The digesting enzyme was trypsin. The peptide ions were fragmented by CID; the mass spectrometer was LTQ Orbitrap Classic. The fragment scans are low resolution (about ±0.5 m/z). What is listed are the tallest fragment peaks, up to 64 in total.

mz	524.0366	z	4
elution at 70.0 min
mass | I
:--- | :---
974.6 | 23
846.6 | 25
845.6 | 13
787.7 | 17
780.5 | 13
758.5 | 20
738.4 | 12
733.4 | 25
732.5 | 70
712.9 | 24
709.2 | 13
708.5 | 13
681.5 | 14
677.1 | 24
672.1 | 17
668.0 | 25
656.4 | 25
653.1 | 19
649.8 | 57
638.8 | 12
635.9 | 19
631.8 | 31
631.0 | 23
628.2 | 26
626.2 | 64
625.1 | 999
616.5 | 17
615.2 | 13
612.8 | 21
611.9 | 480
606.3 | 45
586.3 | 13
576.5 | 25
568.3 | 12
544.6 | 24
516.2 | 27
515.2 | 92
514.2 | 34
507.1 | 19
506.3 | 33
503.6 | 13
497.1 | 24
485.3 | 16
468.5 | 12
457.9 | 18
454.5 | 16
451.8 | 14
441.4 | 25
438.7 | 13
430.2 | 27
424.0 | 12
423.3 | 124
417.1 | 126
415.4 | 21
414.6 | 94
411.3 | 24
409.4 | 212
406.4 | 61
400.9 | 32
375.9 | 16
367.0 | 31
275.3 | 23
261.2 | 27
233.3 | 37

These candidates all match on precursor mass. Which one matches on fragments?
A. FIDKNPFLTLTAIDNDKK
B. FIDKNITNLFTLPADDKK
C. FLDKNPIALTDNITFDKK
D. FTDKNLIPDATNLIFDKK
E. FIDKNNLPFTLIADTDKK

Pick E, FIDKNNLPFTLIADTDKK.

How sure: 0.99
Identified fragments:
233.3	a2
261.2	b2
275.3	y2
417.1	y11+++
423.3	b7++
576.5	y10++
606.3	y5
611.9	y16+++
625.1	y11++
732.5	b6
733.4	b6 iso1